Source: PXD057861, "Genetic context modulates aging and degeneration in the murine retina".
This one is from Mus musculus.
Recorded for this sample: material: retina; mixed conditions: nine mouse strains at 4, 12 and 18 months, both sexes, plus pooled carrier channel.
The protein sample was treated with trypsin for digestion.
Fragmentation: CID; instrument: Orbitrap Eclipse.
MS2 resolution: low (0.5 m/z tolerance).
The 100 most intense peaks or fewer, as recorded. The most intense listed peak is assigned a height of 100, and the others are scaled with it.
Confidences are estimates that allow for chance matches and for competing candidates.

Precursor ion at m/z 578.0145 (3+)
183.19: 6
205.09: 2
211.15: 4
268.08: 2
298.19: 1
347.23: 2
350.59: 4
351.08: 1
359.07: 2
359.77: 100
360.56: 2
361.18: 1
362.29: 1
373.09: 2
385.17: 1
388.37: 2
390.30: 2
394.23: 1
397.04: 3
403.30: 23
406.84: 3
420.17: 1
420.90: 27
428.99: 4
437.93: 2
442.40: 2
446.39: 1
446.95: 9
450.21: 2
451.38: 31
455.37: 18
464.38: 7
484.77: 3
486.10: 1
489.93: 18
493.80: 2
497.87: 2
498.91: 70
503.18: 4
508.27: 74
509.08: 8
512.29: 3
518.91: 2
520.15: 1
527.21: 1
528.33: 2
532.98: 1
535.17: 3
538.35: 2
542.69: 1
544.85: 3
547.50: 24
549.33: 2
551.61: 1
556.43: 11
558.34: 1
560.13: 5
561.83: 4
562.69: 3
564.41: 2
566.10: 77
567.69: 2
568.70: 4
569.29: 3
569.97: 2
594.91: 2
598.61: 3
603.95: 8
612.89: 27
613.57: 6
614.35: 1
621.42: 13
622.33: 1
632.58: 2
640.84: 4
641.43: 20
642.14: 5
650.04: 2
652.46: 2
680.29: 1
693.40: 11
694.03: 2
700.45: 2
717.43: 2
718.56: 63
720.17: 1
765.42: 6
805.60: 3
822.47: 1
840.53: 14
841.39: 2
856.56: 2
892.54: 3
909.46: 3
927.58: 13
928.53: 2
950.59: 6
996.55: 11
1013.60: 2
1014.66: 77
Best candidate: (+304.21)-FQLFSSPLGK(+304.21) (prob. 99%)
Mods: a TMTpro tag on the N-terminus and a TMTpro tag on K10
Chemical formula: C70[13C]14H132N14[15N]4O20
Bonds covered: 7 of 9
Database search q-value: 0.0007
Protein match: Serotransferrin (Tf, Q921I1)
Measured neutral mass: 1731.022 Da
Order taken from the database: F1-L3
Peak identities:
- 359.77: y_4++
- 1014.66: b_6
- 508.27: y_2 or b_6++
- 498.91: b_6-H2O++
- 718.56: y_4
- 451.38: y_1
- 612.89: b_8++
- 420.90: b_4++
- 547.50: b_7-H2O++
- 403.30: y_5++
- 455.37: b_5-H2O++
- 840.53: b_4
- 621.42: y_3
- 927.58: b_5
- 693.40: b_3
- 996.55: b_6-H2O
- 556.43: b_7++
- 446.95: y_6++
- 464.38: b_5++
- 892.54: y_6
- 805.60: y_5
- 928.53: b_5 isotope
- 841.39: b_4 isotope
- 622.33: y_3 isotope